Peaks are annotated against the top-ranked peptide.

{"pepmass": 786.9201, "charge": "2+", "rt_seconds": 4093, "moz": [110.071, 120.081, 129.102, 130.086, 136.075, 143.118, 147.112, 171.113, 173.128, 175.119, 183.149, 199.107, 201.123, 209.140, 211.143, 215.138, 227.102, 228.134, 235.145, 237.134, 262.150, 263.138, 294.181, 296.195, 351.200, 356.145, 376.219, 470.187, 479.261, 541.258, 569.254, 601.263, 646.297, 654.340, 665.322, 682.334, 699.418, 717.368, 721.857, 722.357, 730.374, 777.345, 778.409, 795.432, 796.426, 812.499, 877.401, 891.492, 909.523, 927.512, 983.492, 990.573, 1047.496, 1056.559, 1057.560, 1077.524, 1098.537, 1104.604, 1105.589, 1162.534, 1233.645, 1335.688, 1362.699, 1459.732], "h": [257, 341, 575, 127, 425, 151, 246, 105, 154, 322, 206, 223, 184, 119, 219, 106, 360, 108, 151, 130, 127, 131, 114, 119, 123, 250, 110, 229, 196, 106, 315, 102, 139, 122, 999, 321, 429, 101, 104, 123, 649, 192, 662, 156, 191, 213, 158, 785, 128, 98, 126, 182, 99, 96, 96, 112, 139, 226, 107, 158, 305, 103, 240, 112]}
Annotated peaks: 665.322 -> y7, 891.492 -> y9, 778.409 -> y8, 730.374 -> y14^2, 129.102 -> y1-H2O, 227.102 -> int(PE), 120.081 -> immonium F, 682.334 -> b6, 569.254 -> int(PEENV), 1233.645 -> y12, 356.145 -> int(PEE), 147.112 -> y1, 1362.699 -> y13, 470.187 -> int(PEEN), 1104.604 -> y11, 199.107 -> int(PE-CO), 211.143 -> b2, 183.149 -> a2, 479.261 -> y5, 990.573 -> y10, 795.432 -> b7, 143.118 -> int(IG-CO), 130.086 -> y1-NH3, 351.200 -> y3, 722.357 -> y14-NH3^2 M+1, 294.181 -> y2, 1459.732 -> y14, 171.113 -> int(IG), 721.857 -> y14-NH3^2
First choice: IPEENVLIGEGAGFK [99%]
PTMs: none; Elemental formula: C71H113N17O23; Intensity explained: 61%; Bonds covered: 12 of 14; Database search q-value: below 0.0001; Species: Nasonia vitripennis; Residues whose order the peaks leave open: G9-E10, G11-A12

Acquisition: Organism(s): Nasonia vitripennis. Digestion protease: trypsin. These spectra were measured on Q Exactive HF.